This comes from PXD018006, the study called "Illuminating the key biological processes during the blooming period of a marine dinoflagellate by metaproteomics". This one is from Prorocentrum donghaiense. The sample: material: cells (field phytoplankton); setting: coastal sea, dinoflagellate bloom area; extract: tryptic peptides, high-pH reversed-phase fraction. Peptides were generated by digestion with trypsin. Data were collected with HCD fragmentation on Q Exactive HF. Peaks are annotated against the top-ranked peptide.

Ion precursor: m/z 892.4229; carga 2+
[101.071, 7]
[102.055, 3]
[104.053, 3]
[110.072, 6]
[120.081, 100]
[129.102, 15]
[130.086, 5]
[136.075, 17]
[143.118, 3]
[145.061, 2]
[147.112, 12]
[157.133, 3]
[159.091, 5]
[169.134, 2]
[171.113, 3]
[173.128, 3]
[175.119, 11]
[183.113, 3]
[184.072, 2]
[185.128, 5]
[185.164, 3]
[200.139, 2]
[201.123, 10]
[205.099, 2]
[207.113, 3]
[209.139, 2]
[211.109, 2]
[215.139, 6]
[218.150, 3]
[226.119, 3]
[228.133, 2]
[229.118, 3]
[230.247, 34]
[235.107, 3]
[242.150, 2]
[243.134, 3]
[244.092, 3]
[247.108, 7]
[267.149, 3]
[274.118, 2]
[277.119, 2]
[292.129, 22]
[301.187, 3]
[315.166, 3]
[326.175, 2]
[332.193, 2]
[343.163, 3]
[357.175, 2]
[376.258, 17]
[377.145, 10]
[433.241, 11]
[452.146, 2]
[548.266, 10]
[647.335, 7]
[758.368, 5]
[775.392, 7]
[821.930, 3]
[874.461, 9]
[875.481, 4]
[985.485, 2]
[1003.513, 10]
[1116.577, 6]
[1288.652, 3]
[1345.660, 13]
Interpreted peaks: 147.112: y(1), 218.150: y(2), 332.193: y(3), 433.241: y(4), 548.266: y(5), 647.335: y(6), 775.392: y(7), 874.461: y(8), 1003.513: y(9), 1116.577: y(10), 1345.660: y(13), 145.061: b(2), 292.129: b(3), 129.102: y(1)-H2O, 130.086: y(1)-NH3, 200.139: y(2)-H2O, 201.123: y(2)-NH3, 315.166: y(3)-NH3, 758.368: y(7)-NH3, 985.485: y(9)-H2O, 274.118: b(3)-H2O, 215.139: IE-CO internal, 228.133: VQ internal, 229.118: DI internal, 243.134: IE internal, 343.163: QVD internal, 357.175: EVQ internal, 377.145: FGGD internal, 101.071: immonium Q, 102.055: immonium E, 120.081: immonium F
Match: SGFFGGDIEVQVDTNAK
Match confidence: 0.90
Modified residues: none
Elemental formula: C78H118N20O28
Calculated monoisotopic mass: 1782.8424 Da
Intensity explained: 64%
Cleavages seen: 13 of 16
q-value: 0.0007
Neutral mass: 1782.831 Da